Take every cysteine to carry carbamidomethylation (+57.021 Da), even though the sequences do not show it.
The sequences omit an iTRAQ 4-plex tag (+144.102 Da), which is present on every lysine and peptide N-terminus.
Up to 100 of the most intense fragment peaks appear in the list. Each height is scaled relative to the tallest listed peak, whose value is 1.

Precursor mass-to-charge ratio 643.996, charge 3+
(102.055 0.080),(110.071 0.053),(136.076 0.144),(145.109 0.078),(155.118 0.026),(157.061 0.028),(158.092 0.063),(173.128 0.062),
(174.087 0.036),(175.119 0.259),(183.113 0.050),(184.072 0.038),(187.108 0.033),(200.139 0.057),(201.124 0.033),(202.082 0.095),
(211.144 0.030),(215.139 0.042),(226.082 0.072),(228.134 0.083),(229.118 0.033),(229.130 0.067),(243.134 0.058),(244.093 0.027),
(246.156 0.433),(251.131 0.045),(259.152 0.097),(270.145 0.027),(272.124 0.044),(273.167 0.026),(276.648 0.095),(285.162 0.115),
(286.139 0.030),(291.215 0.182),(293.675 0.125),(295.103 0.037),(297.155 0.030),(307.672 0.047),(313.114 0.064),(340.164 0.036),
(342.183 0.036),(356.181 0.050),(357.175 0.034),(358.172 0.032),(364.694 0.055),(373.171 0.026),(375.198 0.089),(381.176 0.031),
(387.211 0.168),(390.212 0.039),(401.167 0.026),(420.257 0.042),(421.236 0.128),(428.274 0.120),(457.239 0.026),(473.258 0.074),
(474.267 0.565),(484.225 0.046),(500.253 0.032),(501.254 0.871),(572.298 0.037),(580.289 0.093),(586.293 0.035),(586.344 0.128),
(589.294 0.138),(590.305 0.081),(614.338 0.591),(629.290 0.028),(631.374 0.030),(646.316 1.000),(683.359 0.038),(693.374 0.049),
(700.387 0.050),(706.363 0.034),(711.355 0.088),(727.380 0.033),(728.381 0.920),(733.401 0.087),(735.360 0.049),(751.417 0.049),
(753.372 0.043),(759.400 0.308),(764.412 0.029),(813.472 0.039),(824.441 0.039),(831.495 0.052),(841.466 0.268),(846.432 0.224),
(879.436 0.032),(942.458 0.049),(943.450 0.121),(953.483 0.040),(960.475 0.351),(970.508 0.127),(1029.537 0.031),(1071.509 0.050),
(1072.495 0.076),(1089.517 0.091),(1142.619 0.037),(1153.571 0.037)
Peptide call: NQNINLENSLGDVEAR, very high, 99%
Mods: only the fixed ones; Elemental formula: C76[13C]3H132N25[15N]O30; Calculated monoisotopic mass: 1928.9674 Da; Share of listed intensity explained: 78%; Bonds covered: 15 of 15; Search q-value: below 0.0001; Species: Mus musculus; Precursor neutral mass: 1928.966 Da; Stretches of unproven order: none
Annotated peaks:
ion	m/z
immonium E	102.06
cleaved tag	145.11
y1-NH3+	158.09
int. SL-CO	173.13
int. NS-CO	174.09
y1+	175.12
int. SL-H2O	183.11
int. NS-H2O	184.07
int. NI-CO	200.14
int. SL	201.12
int. NS	202.08
int. LE-CO	215.14
int. EN-H2O	226.08
int. NI	228.13
int. VE	229.12
y2-NH3+	229.13
int. LE	243.13
int. EN	244.09
y2+	246.16
b1+	259.15
int. GDV	272.12
int. LGD	286.14
int. NLE	357.18
y3-NH3+	358.17
int. SLGD	373.17
y3+	375.20
b2+	387.21
int. GDVE	401.17
y4-NH3+	457.24
a3+	473.26
y4+	474.27
b3-NH3+	484.23
b3+	501.25
a4+	586.34
y5+	589.29
b4+	614.34
y6-NH3+	629.29
y6+	646.32
a5+	700.39
y13-H2O++	706.36
b5-NH3+	711.36
b5+	728.38
y7+	759.40
a6+	813.47
b6-NH3+	824.44
b6+	841.47
y8+	846.43
y9-H2O+	942.46
y9-NH3+	943.45
b7-NH3+	953.48
y9+	960.48
b7+	970.51
y10-H2O+	1071.51
y10-NH3+	1072.50
y10+	1089.52
b9-H2O+	1153.57

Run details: The sample derives from Mus musculus. The sample: material: sperm; itraq mix: Cmtm4 knockout and wild type. Proteins were subjected to digestion with trypsin. The mass spectrometer was Q Exactive.